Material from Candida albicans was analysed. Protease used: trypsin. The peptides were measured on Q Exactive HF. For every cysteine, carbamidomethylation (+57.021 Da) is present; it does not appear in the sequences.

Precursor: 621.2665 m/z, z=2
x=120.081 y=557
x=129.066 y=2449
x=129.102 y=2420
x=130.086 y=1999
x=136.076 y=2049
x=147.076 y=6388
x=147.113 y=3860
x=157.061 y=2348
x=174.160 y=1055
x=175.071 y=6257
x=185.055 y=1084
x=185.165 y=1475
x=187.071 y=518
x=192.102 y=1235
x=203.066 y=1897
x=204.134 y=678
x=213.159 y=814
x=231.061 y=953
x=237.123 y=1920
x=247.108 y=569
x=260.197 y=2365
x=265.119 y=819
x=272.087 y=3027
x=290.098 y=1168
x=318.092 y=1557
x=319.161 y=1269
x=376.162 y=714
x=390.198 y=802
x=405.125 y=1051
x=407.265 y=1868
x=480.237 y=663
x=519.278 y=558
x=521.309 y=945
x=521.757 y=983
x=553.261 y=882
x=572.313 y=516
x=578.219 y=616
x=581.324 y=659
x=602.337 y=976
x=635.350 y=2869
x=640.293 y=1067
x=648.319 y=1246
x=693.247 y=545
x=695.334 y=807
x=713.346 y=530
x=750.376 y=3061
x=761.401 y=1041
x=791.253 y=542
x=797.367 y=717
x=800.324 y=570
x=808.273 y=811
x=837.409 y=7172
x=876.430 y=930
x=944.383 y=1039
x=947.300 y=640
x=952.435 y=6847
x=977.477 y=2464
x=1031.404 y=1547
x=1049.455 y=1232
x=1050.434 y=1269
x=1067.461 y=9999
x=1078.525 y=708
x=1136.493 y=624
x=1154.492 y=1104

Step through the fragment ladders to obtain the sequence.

The uncharged mass of the precursor at m/z 621.2665 (2+) is 1240.518 Da.

y ions: C-terminus first, starting mass water plus a proton (19.018):
y1 147.113: +128.095 = K
y2 260.197: +113.084 = L/I
y3 407.265: +147.068 = F
y4 521.309: +114.044 = N
y5 635.350: +114.041 = N
y6 750.376: +115.026 = D
y7 837.409: +87.033 = S
y8 952.435: +115.026 = D
y9 1067.461: +115.026 = D
y10 1154.492: +87.031 = S
MH+ minus the last y ion: 87.03 = S

b series | from N-terminus | start H+ (1.007):
b2 175.071: +174.064 = tentatively S + S
b3 290.098: +115.027 = D
b4 405.125: +115.027 = D

The matched peptide reads SSDDSDNNFIK and has a calculated mass of 1240.521 Da. The ladders do not distinguish L from I.

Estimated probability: 0.99
Labelled peaks:
120.081 → F immonium
129.102 → y1-H2O
130.086 → y1-NH3
147.076 → a2
147.113 → y1
157.061 → b2-H2O
175.071 → b2
185.055 → internal SD-H2O
203.066 → internal SD
231.061 → internal DD
260.197 → y2
272.087 → b3-H2O
290.098 → b3
318.092 → internal SDD
376.162 → internal NNF
405.125 → b4
407.265 → y3
521.309 → y4
635.350 → y5
750.376 → y6
837.409 → y7
952.435 → y8
1049.455 → y9-H2O
1050.434 → y9-NH3
1067.461 → y9
1136.493 → y10-H2O
1154.492 → y10